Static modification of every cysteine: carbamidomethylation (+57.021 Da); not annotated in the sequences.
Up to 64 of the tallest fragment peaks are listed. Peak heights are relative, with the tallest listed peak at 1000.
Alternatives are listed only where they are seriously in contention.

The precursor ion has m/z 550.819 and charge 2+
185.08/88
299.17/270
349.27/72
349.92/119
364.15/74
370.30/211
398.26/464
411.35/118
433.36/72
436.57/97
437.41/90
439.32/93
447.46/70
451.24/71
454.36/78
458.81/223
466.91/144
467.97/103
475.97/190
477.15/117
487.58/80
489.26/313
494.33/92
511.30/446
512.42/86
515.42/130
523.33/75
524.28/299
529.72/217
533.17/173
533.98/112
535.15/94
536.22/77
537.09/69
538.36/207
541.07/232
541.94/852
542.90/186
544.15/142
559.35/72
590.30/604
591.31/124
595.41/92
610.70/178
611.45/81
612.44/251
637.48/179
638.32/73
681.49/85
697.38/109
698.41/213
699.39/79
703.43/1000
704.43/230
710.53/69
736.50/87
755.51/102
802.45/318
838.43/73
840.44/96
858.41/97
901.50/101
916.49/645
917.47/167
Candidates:
* AINVLTDINK (confidence 0.99)
Theoretical neutral mass: 1099.6237 Da
Share of listed intensity explained: 57%
Backbone bonds with an ion: 7 of 9
From protein: Vacuolar protein sorting-associated protein 13A (CGI_10013785, K1Q826)
Species: Magallana gigas
Neutral mass: 1099.623 Da
Order taken from the database: D7-I8, N9-K10
Peak assignments:
| m/z | ion |
|---|---|
| 185.08 | b2+ |
| 299.17 | b3+ |
| 370.30 | a4+ |
| 398.26 | b4+ |
| 458.81 | y8++ |
| 489.26 | y4+ |
| 494.33 | b5-NH3+ |
| 511.30 | b5+ |
| 512.42 | b5+ iso1 |
| 515.42 | y9++ |
| 541.94 | prec-H2O++ |
| 590.30 | y5+ |
| 591.31 | y5+ iso1 |
| 595.41 | b6-NH3+ |
| 612.44 | b6+ |
| 703.43 | y6+ |
| 704.43 | y6+ iso1 |
| 802.45 | y7+ |
| 840.44 | b8+ |
| 916.49 | y8+ |
| 917.47 | y8+ iso1 |

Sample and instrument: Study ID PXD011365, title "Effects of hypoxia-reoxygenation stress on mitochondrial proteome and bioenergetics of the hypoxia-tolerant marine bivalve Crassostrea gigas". Taxonomy: Magallana gigas. Sample conditions: material: gill mitochondria; extract: phosphoprotein-enriched mitochondrial proteins. Enzyme used for proteolysis: trypsin. Fragments were measured at unit resolution, so match them within 0.5 m/z.